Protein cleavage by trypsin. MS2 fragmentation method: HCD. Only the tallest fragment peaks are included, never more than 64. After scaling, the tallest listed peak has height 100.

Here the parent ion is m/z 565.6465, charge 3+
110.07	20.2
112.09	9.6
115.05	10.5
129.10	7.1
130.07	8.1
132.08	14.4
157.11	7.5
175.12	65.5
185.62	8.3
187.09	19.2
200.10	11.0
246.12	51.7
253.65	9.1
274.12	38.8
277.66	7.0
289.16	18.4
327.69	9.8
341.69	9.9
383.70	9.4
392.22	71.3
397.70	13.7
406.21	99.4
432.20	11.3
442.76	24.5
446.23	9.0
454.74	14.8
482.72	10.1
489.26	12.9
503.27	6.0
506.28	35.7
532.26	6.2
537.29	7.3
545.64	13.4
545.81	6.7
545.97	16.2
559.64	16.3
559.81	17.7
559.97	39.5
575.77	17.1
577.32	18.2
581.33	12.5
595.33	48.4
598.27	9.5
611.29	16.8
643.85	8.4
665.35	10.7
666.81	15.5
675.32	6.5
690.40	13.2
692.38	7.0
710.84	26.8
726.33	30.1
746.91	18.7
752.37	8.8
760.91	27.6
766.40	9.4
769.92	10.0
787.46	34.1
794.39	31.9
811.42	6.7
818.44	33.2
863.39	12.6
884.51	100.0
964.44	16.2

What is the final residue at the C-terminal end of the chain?
Arginine, symbol R.

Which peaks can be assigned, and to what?
y1 (175.12) | y4 (506.28) | y4++ (253.65) | y5 (577.32) | y5++ (289.16) | y6 (690.40) | y7 (787.46) | y8 (884.51) | y8++ (442.76) | y14++ (769.92) | b3++ (185.62) | b5++ (277.66) | b6++ (341.69) | b7 (811.42) | b7++ (406.21) | b8++ (454.74) | b9++ (503.27) | b10++ (559.81) | b11++ (595.33) | b12++ (643.85) | b13++ (692.38) | b14++ (760.91) | y1-H2O (157.11) | y4-NH3 (489.26) | b5-NH3 (537.29) | b6-NH3 (665.35) | b7-NH3 (794.39) | b7-NH3++ (397.70) | b8-NH3++ (446.23) | precursor-H2O+++ (559.64) | precursor-NH3+++ (559.97) | immonium H (110.07) | immonium R-NH3 (112.09)

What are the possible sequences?
RGRPSQEPPLAPPHR, 99%